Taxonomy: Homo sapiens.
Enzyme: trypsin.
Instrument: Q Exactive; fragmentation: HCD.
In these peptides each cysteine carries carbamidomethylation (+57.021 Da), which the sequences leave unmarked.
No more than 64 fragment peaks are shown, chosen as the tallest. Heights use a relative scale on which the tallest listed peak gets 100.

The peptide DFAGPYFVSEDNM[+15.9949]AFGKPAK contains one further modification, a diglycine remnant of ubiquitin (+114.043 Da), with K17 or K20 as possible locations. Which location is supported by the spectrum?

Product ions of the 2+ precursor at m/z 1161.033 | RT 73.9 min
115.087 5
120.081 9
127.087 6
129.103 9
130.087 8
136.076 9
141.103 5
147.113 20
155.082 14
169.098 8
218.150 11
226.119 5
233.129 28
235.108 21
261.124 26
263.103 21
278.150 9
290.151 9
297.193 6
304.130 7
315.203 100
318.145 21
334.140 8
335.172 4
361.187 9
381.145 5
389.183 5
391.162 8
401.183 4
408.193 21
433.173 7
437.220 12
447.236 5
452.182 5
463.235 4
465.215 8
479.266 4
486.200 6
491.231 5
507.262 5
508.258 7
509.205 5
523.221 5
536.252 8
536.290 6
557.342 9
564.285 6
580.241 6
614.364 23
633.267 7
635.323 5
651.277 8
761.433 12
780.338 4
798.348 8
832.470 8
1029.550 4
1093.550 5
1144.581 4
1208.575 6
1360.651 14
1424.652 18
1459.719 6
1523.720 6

Assigned site K17: DFAGPYFVSEDNM[+15.9949]AFGK[+114.0429]PAK. The site that agrees with y(1) at 147.113, y(2) at 218.150 and y(3) at 315.203 is K17 and not K20.

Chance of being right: 99%
Interpreted peaks: 147.11 -> y(1), 218.15 -> y(2), 315.20 -> y(3), 557.34 -> y(4), 614.36 -> y(5), 761.43 -> y(6), 832.47 -> y(7), 1093.55 -> y(9), 1208.58 -> y(10), 1424.65 -> y(12), 1523.72 -> y(13), 263.10 -> b(2), 334.14 -> b(3), 391.16 -> b(4), 651.28 -> b(6), 798.35 -> b(7), 129.10 -> y(1)-H2O, 130.09 -> y(1)-NH3, 297.19 -> y(3)-H2O, 1029.55 -> y(9)-CH4SO, 1144.58 -> y(10)-CH4SO, 1360.65 -> y(12)-CH4SO, 1459.72 -> y(13)-CH4SO, 633.27 -> b(6)-H2O, 780.34 -> b(7)-H2O, 235.11 -> a(2), 127.09 -> int(GP-CO), 141.10 -> int(PA-CO), 155.08 -> int(GP), 169.10 -> int(PA), 226.12 -> int(AGP), 233.13 -> int(PY-CO), 261.12 -> int(PY), 318.15 -> int(GPY), 389.18 -> int(AGPY), 408.19 -> int(PYF), 447.24 -> int(FGK[+114.0429]), 465.22 -> int(GPYF), 507.26 -> int(PYFV), 120.08 -> imm. F, 136.08 -> imm. Y